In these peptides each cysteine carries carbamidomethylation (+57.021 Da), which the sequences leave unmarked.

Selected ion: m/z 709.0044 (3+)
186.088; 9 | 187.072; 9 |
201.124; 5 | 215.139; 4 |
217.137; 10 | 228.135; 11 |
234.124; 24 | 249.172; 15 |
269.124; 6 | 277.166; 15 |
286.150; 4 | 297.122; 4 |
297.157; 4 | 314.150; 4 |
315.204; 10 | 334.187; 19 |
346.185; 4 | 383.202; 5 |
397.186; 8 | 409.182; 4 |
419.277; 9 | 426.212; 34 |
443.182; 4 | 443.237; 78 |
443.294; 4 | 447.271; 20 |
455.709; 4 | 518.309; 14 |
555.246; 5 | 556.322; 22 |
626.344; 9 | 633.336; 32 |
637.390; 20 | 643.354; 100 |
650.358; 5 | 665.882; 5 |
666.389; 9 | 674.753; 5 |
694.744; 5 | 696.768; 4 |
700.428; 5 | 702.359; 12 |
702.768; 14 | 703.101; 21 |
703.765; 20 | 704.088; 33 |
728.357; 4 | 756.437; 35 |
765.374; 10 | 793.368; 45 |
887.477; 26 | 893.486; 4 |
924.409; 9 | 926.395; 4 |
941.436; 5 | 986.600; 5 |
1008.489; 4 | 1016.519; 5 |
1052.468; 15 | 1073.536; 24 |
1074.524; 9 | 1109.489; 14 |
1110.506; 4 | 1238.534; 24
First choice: (+26.02)-IHGLADCMQGEMISLPGNR (confidence 90%)
Cleavages seen: 15 of 18
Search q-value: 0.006
Measured neutral mass: 2123.991 Da
Residues the ladder does not order: I1-H2, G17-R19
Matched peaks: QG internal 186.088 | AD internal 187.072 | IS internal 201.124 | a2 249.172 | PGN internal 269.124 | b2 277.166 | b3 334.187 | y3 346.185 | b7++ 397.186 | a4 419.277 | y4-NH3 426.212 | y4 443.237 | b4 447.271 | b5 518.309 | b10++ 555.246 | y5 556.322 | b6 633.336 | y6 643.354 | y7 756.437 | a7 765.374 | b7 793.368 | y8 887.477 | b8 924.409 | y9 1016.519 | b9 1052.468 | y10 1073.536 | b10 1109.489 | b11 1238.534

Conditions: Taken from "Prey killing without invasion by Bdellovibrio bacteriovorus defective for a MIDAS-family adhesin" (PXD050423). Experimental condition: organism: Escherichia coli prey with Bdellovibrio bacteriovorus predator; strain: B. bacteriovorus HD100 Δbd0875 on E. coli S17-1; material: empty bdelloplasts enriched by Percoll gradient; genotype: predator deletion of bd0875 (MIDAS adhesin). The enzyme used for digestion was trypsin. The instrument in this experiment was Q Exactive; ions were fragmented by HCD.